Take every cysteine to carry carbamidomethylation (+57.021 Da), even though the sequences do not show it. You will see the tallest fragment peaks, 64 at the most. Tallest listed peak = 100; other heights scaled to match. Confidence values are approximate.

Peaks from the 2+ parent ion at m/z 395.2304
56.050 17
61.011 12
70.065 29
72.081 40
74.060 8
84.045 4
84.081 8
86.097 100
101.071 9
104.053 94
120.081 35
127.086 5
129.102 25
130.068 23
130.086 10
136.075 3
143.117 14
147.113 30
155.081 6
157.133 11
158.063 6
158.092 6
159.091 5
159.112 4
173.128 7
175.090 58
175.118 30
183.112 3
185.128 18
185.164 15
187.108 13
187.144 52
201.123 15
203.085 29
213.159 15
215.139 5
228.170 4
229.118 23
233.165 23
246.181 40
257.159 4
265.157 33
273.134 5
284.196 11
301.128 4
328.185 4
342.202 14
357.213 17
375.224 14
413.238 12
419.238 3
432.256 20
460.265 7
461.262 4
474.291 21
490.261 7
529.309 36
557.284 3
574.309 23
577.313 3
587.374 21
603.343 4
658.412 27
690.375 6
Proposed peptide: MAIVEVK, probability 0.99
Modifications: none; Elemental formula: C35H64N8O10S; Explained intensity: 59%; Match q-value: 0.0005; Protein: Alpha-2-macroglobulin-like protein 1 (A2ML1, A8K2U0); Measured neutral mass: 788.446 Da
Annotated peaks: 72.081 = immonium V, 84.045 = immonium E-H2O, 84.081 = immonium K-NH3, 86.097 = immonium L/I, 104.053 = immonium M, 129.102 = y1-H2O, 130.086 = y1-NH3, 147.113 = y1, 157.133 = int AI-CO, 175.090 = a2, 185.128 = int AI, 185.164 = int IV-CO, 201.123 = int VE-CO, 203.085 = b2, 213.159 = int IV, 228.170 = y2-H2O, 229.118 = int VE, 246.181 = y2, 284.196 = int AIV, 328.185 = int VEV, 342.202 = int IVE, 357.213 = y3-H2O, 375.224 = y3, 413.238 = int AIVE, 474.291 = y4, 587.374 = y5, 658.412 = y6

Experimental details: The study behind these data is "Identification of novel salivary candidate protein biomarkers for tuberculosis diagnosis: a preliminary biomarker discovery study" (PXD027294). The sample is from Homo sapiens. Experimental condition: material: saliva. Protein digestion was performed with trypsin. For these measurements the instrument was Q Exactive and fragmentation was done by HCD.